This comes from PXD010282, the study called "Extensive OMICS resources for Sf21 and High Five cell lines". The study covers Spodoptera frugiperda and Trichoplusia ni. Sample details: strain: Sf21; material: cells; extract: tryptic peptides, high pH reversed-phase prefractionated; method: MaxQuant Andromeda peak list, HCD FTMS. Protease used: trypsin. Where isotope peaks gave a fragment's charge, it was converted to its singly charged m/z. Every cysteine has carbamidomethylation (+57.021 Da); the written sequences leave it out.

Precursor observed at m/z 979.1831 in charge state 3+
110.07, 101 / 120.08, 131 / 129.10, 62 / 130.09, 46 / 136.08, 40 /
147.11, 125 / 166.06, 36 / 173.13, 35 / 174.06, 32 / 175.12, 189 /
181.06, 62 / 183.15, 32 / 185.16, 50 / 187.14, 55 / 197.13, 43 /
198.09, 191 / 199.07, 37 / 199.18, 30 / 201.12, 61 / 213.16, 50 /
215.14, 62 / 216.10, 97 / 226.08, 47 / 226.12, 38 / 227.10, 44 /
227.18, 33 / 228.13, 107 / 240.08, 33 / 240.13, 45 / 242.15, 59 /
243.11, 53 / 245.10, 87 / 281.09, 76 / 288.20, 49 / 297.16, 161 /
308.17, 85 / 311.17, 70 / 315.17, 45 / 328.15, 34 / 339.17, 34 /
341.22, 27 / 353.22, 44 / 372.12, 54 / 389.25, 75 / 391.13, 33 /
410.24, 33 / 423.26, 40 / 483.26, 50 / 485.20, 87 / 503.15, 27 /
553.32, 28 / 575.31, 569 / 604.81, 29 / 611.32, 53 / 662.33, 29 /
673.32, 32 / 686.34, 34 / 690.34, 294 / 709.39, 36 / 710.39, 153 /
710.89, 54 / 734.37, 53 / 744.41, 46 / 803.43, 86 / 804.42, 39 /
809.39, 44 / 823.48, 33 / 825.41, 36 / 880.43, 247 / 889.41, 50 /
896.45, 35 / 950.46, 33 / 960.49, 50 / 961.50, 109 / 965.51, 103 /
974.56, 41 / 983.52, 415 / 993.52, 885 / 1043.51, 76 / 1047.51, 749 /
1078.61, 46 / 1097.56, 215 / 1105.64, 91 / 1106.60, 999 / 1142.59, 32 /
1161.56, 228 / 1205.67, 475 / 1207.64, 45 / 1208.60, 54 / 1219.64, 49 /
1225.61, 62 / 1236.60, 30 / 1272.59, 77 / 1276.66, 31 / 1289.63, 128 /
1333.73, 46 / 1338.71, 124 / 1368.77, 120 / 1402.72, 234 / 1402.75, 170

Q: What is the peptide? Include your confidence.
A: LGHPQEFALLVQSIIQNPM(+15.99)LN(+0.98)GETIR (99%)

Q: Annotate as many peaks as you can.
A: imm(H) (110.07) | imm(F) (120.08) | int. SI-CO (173.13) | y1 (175.12) | int. LV-CO (185.16) | int. TI-CO (187.14) | int. TI-H2O (197.13) | int. QS-H2O (198.09) | int. LL-CO (199.18) | int. SI (201.12) | int. LV (213.16) | int. TI (215.14) | int. QS (216.10) | int. PQ (226.12) | int. LL (227.18) | int. VQ (228.13) | int. IQ (242.15) | int. QN (243.11) | int. PM(+15.99) (245.10) | y2 (288.20) | int. VQS-H2O (297.16) | b3 (308.17) | int. VQS (315.17) | int. LVQ (341.22) | y3 (389.25) | y5 (575.31) | b6 (662.33) | y6-NH3 (673.32) | y6 (690.34) | b13++ (710.89) | y7 (803.43) | b7 (809.39) | b8 (880.43) | y8 (950.46) | y9-CH4SO (983.52) | b9 (993.52) | y9 (1047.51) | a10 (1078.61) | y10-CH4SO (1097.56) | b10 (1106.60) | y10 (1161.56) | b11 (1205.67) | y11-CH4SO (1225.61) | y11-NH3 (1272.59) | b12 (1333.73) | y12-CH4SO (1338.71) | b13-H2O (1402.75)

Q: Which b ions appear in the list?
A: b3, b6, b7, b8, b9, b10, b11, b12 and b13.

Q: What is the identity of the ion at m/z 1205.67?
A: The ion at m/z 1205.67 is b11, corresponding to the first 11 residues (LGHPQEFALLV), charge 1+.